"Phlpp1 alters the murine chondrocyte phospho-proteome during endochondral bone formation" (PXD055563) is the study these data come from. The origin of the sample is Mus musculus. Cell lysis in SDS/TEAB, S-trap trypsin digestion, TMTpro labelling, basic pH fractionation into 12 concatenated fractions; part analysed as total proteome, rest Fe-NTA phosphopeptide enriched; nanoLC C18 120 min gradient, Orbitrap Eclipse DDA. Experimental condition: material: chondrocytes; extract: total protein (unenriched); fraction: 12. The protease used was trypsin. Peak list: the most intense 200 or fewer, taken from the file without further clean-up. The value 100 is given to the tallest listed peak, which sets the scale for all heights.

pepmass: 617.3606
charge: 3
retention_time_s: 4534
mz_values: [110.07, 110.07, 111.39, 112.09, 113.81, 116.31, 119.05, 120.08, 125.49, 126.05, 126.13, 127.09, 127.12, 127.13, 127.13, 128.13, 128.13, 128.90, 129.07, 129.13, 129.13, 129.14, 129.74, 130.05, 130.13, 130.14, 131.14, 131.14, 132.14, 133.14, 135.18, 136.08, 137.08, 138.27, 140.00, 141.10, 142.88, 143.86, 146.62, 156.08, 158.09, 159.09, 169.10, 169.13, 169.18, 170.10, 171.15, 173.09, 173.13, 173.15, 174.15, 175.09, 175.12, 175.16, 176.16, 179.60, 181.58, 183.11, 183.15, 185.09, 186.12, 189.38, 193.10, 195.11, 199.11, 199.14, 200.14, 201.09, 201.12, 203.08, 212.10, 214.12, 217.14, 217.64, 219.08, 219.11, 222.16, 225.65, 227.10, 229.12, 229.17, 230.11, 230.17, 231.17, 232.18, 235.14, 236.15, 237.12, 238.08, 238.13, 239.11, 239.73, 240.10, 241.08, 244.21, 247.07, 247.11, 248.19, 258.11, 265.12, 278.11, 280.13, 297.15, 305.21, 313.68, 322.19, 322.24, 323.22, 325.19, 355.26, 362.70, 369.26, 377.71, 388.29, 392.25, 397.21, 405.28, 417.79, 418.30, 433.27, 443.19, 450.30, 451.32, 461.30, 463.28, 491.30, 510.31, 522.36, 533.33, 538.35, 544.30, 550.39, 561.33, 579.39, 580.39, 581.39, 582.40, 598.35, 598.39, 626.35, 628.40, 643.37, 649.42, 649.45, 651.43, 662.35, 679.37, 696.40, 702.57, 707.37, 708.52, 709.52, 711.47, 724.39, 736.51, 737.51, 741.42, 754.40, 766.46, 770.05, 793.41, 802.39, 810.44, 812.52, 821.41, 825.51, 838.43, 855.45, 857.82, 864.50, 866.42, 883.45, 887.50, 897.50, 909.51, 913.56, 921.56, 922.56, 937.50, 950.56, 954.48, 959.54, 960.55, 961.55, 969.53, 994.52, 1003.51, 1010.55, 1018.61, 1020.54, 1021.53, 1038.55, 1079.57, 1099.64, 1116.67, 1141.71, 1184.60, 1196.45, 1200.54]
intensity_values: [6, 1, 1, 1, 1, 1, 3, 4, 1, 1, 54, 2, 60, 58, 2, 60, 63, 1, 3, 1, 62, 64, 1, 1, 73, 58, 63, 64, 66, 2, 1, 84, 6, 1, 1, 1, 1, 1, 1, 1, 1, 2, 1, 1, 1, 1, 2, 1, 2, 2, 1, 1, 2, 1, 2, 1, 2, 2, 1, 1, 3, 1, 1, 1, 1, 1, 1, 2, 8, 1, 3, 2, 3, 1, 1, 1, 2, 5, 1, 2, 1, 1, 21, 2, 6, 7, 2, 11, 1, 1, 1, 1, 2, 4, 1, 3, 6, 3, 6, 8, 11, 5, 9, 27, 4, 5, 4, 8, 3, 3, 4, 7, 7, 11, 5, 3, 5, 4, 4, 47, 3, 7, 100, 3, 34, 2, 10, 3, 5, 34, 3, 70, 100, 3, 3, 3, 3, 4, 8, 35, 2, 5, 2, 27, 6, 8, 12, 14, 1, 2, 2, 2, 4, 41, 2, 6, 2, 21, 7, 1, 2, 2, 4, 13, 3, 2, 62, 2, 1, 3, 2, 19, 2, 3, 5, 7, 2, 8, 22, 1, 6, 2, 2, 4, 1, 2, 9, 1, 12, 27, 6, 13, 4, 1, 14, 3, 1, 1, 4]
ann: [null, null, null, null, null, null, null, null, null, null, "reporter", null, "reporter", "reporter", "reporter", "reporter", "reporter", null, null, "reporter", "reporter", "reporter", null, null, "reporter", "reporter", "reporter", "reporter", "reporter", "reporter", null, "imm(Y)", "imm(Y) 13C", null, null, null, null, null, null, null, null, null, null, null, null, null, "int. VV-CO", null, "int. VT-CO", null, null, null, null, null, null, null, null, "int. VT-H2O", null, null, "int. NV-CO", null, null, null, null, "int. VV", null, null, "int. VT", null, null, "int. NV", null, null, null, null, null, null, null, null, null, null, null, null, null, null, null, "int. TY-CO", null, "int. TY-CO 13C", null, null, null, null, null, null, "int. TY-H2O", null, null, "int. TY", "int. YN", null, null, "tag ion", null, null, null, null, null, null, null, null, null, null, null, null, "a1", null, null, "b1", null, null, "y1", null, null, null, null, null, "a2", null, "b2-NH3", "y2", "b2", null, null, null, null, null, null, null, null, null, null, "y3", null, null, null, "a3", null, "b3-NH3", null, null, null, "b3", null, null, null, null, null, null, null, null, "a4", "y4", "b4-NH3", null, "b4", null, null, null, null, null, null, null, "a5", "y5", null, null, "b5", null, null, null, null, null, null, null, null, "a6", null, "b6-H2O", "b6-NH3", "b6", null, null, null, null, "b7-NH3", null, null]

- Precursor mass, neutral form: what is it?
  The calculation (m/z − 1.00728) × 3 returns 1849.060 Da.

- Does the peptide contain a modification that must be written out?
  Yes. What should be reported: a TMTpro tag on the N-terminus and a TMTpro tag on K10.

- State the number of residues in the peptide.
  The peptide is 10 residues long.

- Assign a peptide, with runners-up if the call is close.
  [+304.2071]-QQYNVTYVVK[+304.2071]
Chance of being right: 0.99